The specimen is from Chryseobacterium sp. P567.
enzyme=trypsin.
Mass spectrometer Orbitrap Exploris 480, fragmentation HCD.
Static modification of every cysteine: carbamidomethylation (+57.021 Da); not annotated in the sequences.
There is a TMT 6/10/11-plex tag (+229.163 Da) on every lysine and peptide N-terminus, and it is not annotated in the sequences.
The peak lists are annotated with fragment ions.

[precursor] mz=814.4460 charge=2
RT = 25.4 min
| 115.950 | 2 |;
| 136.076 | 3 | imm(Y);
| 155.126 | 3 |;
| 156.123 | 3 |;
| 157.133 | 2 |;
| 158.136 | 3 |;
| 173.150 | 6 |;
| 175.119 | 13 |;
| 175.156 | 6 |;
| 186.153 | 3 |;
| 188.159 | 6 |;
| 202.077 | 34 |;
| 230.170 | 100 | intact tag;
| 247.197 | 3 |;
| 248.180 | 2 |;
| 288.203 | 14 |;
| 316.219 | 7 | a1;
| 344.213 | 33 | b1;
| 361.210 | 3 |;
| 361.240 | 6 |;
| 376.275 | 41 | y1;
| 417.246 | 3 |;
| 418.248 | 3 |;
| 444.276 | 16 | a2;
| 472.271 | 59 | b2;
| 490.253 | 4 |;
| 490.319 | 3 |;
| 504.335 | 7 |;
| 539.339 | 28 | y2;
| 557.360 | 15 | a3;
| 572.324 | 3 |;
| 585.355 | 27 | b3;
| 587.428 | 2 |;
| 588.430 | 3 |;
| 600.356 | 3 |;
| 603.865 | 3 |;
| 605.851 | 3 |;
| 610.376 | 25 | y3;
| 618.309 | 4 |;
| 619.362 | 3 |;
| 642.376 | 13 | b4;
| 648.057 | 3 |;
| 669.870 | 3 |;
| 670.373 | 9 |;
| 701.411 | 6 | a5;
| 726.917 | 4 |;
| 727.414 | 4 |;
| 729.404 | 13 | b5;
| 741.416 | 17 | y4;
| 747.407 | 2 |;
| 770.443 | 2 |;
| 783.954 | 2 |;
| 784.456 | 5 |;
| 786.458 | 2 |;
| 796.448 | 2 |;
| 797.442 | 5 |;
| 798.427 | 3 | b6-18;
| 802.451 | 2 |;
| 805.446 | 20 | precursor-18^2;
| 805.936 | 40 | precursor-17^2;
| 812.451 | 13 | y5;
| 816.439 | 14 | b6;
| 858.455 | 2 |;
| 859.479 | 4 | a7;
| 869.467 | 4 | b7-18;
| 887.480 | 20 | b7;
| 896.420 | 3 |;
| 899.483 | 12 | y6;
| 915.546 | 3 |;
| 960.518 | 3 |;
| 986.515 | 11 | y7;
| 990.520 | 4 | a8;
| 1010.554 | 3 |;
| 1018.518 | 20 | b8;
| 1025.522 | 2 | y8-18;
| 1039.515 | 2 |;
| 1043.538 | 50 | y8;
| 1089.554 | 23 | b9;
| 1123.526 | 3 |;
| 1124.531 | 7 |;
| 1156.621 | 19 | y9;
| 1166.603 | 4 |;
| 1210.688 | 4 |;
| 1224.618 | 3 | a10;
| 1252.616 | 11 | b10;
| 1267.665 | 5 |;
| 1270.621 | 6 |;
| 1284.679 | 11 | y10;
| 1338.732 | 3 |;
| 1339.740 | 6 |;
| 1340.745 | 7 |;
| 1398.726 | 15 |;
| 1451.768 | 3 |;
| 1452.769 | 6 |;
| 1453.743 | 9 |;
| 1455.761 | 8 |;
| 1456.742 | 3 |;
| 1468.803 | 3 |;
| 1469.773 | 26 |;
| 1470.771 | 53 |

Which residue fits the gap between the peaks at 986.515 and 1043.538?
The step is 57.023; glycine (G) has residue mass 57.021 and matches it.

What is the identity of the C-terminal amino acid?
Lysine (K).

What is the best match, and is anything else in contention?
NQIGSSAMAYK
Posterior probability: 99%

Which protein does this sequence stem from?
Adenylosuccinate lyase (EU348_03110, A0A411DIM8, Chryseobacterium indologenes), residues 276 to 286 (not unique: other genes encoding it, 4).